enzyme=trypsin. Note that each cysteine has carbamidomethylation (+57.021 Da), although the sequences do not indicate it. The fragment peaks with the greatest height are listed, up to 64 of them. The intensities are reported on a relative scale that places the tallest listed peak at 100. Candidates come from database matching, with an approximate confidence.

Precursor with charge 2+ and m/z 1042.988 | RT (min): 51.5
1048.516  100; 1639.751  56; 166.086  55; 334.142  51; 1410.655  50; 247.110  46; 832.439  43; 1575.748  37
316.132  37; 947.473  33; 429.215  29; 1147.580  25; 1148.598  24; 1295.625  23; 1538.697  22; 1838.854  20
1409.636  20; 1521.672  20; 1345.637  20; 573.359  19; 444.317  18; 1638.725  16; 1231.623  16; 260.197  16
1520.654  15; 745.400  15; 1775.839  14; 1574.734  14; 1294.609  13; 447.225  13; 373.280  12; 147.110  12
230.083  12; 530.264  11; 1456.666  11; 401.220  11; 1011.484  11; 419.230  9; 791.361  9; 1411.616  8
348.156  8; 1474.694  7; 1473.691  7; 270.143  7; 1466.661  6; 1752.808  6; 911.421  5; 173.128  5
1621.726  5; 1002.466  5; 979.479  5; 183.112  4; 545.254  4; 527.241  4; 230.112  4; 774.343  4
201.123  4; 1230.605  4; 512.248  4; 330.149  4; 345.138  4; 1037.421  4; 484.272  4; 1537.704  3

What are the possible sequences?
VM[Oxidation]SLTQDM[Oxidation]VTDSGDEALLK, 99%

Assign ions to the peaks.
260.197 -> y2 | 373.280 -> y3 | 444.317 -> y4 | 573.359 -> y5 | 745.400 -> y7 | 832.439 -> y8 | 947.473 -> y9 | 1048.516 -> y10 | 1147.580 -> y11 | 1294.609 -> y12 | 1409.636 -> y13 | 1537.704 -> y14 | 1638.725 -> y15 | 1838.854 -> y17 | 247.110 -> b2 | 334.142 -> b3 | 447.225 -> b4 | 791.361 -> b7 | 1345.637 -> y13-64 | 1520.654 -> y14-17 | 1621.726 -> y15-17 | 911.421 -> y17-17^2 | 183.112 -> b2-64 | 270.143 -> b3-64 | 316.132 -> b3-18 | 429.215 -> b4-18 | 484.272 -> b5-64 | 530.264 -> b5-18 | 774.343 -> b7-17 | 419.230 -> a4 | 173.128 -> int SL-28 | 201.123 -> int SL | 230.112 -> int TQ | 330.149 -> int M[Oxidation]SL-18 | 345.138 -> int TQD | 348.156 -> int M[Oxidation]SL

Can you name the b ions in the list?
b2, b3, b4 and b7.